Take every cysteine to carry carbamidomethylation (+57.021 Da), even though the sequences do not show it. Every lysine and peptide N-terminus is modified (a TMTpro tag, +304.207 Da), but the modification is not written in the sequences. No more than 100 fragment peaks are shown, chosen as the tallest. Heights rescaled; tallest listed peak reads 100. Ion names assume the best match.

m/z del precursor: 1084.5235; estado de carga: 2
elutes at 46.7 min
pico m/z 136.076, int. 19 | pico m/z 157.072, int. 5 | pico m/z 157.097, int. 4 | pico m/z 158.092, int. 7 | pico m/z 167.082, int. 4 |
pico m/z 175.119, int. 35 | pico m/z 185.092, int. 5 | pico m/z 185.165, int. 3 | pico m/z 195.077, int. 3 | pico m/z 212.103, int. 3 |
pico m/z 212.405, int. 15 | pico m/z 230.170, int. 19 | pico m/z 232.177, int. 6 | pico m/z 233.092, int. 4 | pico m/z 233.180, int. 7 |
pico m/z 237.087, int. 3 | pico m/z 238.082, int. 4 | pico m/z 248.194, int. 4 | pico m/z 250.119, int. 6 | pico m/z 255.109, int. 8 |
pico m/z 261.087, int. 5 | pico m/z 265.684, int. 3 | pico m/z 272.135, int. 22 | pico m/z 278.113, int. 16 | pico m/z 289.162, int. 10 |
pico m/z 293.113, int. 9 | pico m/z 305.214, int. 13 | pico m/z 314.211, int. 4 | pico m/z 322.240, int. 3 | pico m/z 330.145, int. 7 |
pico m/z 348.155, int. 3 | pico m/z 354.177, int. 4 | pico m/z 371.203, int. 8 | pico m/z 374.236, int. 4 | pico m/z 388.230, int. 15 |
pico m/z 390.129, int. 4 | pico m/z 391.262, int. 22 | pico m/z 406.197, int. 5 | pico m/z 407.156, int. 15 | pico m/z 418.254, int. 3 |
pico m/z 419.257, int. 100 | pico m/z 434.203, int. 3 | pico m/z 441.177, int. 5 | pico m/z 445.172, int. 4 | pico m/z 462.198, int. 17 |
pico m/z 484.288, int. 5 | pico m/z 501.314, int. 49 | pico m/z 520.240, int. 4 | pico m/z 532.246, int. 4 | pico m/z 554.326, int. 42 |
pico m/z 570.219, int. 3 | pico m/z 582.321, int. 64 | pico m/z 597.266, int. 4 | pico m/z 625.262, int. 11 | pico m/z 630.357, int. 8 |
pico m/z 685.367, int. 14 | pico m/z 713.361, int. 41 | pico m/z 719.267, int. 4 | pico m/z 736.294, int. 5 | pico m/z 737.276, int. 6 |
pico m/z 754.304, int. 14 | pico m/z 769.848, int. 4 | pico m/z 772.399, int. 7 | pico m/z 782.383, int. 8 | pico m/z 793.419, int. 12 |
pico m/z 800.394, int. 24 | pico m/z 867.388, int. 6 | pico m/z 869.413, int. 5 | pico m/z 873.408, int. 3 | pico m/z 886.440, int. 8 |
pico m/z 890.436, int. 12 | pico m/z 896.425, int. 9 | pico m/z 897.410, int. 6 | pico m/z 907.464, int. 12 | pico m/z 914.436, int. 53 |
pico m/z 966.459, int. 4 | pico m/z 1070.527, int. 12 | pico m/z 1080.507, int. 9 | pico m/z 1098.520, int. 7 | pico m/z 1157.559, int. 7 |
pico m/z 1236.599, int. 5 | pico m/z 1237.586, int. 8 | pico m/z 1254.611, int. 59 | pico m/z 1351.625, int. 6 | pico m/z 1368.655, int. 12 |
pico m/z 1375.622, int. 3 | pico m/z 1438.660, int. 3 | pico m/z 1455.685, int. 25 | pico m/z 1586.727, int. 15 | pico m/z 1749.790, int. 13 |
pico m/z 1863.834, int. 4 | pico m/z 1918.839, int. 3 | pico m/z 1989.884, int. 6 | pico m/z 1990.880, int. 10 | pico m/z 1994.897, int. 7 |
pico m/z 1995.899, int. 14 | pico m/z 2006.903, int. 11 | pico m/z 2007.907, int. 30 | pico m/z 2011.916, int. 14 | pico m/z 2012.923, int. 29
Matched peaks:
- 419.257: b1
- 582.321: b2
- 1254.611: y10
- 914.436: b5
- 501.314: y4
- 554.326: a2
- 713.361: b3
- 175.119: y1
- 1455.685: y12
- 800.394: b4
- 272.135: y2-NH3
- 391.262: a1
- 136.076: imm. Y
- 462.198: int. NPSY
- 278.113: int. YN
- 388.230: y3
- 407.156: int. NYE
- 1586.727: y13
- 754.304: int. PSYNYE
- 685.367: a3
- 1749.790: y14
- 305.214: cleaved tag
- 890.436: y7-NH3
- 1070.527: y8
- 1368.655: y11
- 793.419: y6
- 907.464: y7
- 625.262: int. PSYNY
- 289.162: y2
- 896.425: b5-H2O
- 293.113: int. YE
- 1080.507: b7-H2O
- 630.357: y5
- 782.383: b4-H2O
- 1237.586: y10-NH3
- 886.440: a5
- 371.203: y3-NH3
- 1098.520: b7
- 772.399: a4
- 158.092: y1-NH3
- 330.145: int. PSY-H2O
- 1157.559: y9
- 250.119: int. YN-CO
- 1351.625: y11-NH3
- 897.410: b5-NH3
- 185.092: int. PS
- 484.288: y4-NH3
- 1236.599: y10-H2O
- 406.197: int. YEI
- 441.177: int. YNY
- 520.240: int. NYEI
- 167.082: int. PS-H2O
- 157.097: int. PS-CO
- 348.155: int. PSY
- 212.103: int. NP
- 1438.660: y12-NH3
- 570.219: int. YNYE
- 1375.622: b9
Interpretation: NYMSNPSYNYEIVNR
Estimated confidence: very strong
Not ruled out: none
Molecular formula: C89[13C]7H143N23[15N]2O30S; Calculated mass: 2167.0329 Da; Matched intensity: 76%; Order not shown by the fragments: none

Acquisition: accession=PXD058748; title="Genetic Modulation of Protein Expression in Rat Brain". The sample was taken from Rattus norvegicus. Conditions of this sample: material: whole brain. Protease for the digest: trypsin. Data were collected with HCD fragmentation on Orbitrap Fusion.